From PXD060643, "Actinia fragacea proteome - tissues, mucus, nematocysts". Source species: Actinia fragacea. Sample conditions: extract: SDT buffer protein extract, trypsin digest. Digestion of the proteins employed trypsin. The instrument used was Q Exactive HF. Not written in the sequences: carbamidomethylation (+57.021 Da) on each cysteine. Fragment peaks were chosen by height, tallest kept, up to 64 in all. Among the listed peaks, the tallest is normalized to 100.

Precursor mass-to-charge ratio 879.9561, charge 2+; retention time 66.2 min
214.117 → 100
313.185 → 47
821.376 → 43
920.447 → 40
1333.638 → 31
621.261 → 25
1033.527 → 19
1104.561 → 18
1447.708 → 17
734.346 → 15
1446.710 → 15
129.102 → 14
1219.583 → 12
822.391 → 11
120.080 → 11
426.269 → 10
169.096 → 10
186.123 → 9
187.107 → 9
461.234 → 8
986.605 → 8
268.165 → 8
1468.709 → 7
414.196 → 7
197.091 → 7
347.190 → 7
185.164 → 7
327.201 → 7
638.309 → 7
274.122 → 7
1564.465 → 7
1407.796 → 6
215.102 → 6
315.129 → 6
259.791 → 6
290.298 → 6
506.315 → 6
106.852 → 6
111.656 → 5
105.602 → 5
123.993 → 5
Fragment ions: [(347.19, "y3 +AEK"), (461.23, "y4 +N"), (621.26, "y5 +C"), (734.35, "y6 +I"), (821.38, "y7 +S"), (920.45, "y8 +V"), (1033.53, "y9 +L"), (1104.56, "y10 +A"), (1219.58, "y11 +D"), (1333.64, "y12 +N"), (1446.71, "y13 +L"), (214.12, "b2 +VN"), (313.19, "b3 +V"), (426.27, "b4 +L"), (129.10, "y1-18"), (197.09, "b2-17"), (638.31, "b6-17"), (186.12, "a2"), (169.10, "internal-VS-18"), (187.11, "internal-VS"), (274.12, "internal-IC"), (315.13, "internal-NAE"), (327.20, "internal-NVL"), (414.20, "internal-LNDA"), (1447.71, "y13 13C")]
Possible identities:
1. VNVLNDALVSICNAEK: very high
Calculated monoisotopic mass: 1757.8982 Da; Precursor error: -0.3 ppm; Backbone bonds with an ion: 12 of 15; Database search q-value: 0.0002; Order taken from the database: V1-N2, A14-K16